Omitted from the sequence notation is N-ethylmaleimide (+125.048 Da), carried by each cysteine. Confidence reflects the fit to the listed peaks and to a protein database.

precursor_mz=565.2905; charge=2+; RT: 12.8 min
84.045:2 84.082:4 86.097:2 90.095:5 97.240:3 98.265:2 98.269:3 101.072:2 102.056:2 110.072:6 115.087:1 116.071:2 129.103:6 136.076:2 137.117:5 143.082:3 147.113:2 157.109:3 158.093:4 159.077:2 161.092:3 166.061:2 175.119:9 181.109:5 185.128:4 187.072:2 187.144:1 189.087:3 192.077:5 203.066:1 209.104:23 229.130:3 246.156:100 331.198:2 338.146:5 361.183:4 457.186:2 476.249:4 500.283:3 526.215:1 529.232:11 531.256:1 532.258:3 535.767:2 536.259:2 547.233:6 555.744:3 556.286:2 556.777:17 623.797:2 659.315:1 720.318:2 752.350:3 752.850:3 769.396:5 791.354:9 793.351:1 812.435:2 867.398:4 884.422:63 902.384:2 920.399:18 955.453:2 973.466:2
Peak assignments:
175.119,y1 +R
246.156,y2 +A
361.183,y3 +D
973.466,y8
769.396,b6
884.422,b7 +D
955.453,b8 +A
157.109,y1-H2O
158.093,y1-NH3
229.130,y2-NH3
867.398,b7-NH3
556.286,parent-H2O²⁺
556.777,parent-NH3²⁺
159.077,int. DA-CO
187.072,int. DA
84.045,E-H2O immonium
86.097,L/I immonium
101.072,Q immonium
102.056,E immonium
First choice: RQQNLEDAR
Confidence: 0.95
Lower-ranked matches: none found
Modified residues: none | Formula: C44H76N18O17 | Calculated monoisotopic mass: 1128.5636 Da | Intensity explained: 57% | Bond coverage: 4 of 8 | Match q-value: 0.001 | From protein: Asparagine--tRNA ligase, cytoplasmic (AsnRS, Q9V434) | Location: 101-109 | Observed mass: 1128.566 Da

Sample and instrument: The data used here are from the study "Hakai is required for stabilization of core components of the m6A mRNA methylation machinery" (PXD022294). Origin (species): Drosophila melanogaster. The sample: strain: S2R+; material: cells; silac mix: Hakai knockdown (heavy) vs lacZ control knockdown (light), forward. The sample was digested using trypsin. Note that the data were acquired on Q Exactive Plus with HCD fragmentation.